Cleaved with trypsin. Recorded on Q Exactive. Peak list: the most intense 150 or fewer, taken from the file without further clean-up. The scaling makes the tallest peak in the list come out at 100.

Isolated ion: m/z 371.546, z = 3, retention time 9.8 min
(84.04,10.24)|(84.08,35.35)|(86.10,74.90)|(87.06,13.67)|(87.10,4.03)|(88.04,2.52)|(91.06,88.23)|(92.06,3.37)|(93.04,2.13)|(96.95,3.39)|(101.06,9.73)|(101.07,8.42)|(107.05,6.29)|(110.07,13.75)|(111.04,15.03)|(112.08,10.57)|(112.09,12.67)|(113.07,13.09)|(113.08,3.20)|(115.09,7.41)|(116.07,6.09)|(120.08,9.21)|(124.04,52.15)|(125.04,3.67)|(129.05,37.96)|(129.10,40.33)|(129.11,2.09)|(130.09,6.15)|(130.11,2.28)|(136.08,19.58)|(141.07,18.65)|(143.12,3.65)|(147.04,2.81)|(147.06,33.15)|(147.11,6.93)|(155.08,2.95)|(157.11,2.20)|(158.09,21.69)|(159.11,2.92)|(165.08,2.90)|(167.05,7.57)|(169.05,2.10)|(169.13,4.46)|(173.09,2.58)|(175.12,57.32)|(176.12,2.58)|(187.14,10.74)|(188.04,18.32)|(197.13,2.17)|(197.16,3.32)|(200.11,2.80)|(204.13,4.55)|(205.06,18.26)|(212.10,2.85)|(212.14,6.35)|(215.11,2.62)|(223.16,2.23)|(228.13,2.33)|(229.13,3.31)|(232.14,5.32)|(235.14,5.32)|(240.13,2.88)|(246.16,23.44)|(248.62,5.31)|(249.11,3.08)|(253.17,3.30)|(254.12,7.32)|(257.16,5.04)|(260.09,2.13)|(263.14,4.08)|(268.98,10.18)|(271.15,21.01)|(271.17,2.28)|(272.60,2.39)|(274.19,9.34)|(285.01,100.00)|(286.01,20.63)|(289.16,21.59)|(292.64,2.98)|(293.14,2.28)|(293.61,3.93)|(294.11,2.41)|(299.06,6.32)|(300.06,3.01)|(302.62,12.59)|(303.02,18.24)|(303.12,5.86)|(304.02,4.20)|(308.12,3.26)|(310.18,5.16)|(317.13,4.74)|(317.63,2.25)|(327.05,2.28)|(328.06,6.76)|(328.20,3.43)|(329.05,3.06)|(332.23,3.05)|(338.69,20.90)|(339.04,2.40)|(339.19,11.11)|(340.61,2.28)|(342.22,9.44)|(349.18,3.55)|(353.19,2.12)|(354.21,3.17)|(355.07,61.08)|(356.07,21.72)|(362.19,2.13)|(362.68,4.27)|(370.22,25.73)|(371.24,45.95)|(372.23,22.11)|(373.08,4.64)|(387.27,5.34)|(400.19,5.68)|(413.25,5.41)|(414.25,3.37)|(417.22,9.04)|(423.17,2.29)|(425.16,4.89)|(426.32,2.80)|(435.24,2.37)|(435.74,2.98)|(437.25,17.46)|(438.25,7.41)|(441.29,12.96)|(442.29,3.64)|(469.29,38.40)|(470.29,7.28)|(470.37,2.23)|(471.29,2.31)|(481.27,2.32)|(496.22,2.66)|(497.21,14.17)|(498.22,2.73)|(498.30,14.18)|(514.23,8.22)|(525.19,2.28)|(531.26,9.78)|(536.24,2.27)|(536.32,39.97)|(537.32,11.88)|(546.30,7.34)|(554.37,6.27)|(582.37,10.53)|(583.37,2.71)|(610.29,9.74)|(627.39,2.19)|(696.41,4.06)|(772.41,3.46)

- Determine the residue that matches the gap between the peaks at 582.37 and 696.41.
  Gap of 114.04 observed, consistent with residue mass 114.04 for asparagine (N).

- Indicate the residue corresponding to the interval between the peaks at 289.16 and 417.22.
  Peak-to-peak difference 128.06; matches glutamine (Q), residue mass 128.06.

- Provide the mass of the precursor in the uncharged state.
  The expression (m/z − 1.00728) × 3 evaluates to 1111.616 Da.

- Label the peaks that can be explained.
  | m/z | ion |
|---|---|
| 84.04 | Imm-Q-NH3 |
| 86.10 | Imm-L/I |
| 87.06 | a(1) |
| 87.10 | Imm-L/I isotope |
| 101.07 | Imm-Q |
| 112.09 | Imm-R-NH3 |
| 129.11 | Imm-R |
| 157.11 | y(1)-H2O |
| 158.09 | y(1)-NH3 |
| 175.12 | y(1) |
| 176.12 | y(1) isotope |
| 215.11 | y(2)-NH3 |
| 232.14 | y(2) |
| 235.14 | b(4)^2 |
| 254.12 | b(2)-NH3 |
| 271.15 | b(2) |
| 289.16 | y(3) |
| 342.22 | a(3) |
| 353.19 | b(3)-NH3 |
| 400.19 | y(4)-NH3 |
| 417.22 | y(4) |
| 441.29 | a(4) |
| 442.29 | a(4) isotope |
| 469.29 | b(4) |
| 470.29 | b(4) isotope |
| 471.29 | b(4) 2nd isotope |
| 514.23 | y(5)-NH3 |
| 531.26 | y(5) |
| 554.37 | a(5) |
| 582.37 | b(5) |
| 583.37 | b(5) isotope |
| 696.41 | b(6) |

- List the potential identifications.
  NRVVLNQGGR
Confidence: high, 99%

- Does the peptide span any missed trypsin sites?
  1: after R2.

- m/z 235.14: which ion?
  Peak m/z 235.14 -> b(4)^2: the first 4 residues (NRVV), charge 2+.

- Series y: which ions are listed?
  y1, y2, y3, y4 and y5.